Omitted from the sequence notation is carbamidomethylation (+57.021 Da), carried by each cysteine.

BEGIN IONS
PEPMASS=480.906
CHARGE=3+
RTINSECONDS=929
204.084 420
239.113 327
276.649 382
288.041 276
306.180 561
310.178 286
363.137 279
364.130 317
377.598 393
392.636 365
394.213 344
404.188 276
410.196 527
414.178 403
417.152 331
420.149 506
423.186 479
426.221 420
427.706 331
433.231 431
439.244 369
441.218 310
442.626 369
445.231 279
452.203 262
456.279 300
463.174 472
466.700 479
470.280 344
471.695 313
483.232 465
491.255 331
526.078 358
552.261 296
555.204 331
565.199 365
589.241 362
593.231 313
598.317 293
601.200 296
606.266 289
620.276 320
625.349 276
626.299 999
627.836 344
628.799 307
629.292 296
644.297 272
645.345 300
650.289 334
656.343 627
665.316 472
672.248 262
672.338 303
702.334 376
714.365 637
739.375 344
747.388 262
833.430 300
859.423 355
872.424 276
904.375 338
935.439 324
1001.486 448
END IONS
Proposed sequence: LAHQHDLGQMYK
Confidence: 0.99
Next best: none
Elemental formula: C63H97N19O18S; Bond coverage: 6 of 11; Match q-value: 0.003; Observed mass: 1439.696 Da; Cleavage: one end was not made by the enzyme; Order not fixed by the main ion series: L1-A2, H3-H5, G8-Q9, Y11-K12
Peaks accounted for: 310.178 -> y2, 441.218 -> y3, 626.299 -> y5, 739.375 -> y6, 427.706 -> y7++, 628.799 -> y10++, 702.334 -> b6, 620.276 -> y10-NH3++

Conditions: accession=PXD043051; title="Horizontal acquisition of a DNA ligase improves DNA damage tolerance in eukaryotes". The sample derives from Adineta vaga. Sample details: material: whole animal soluble protein extract. Proteolysis: trypsin. MS instrument: timsTOF Pro.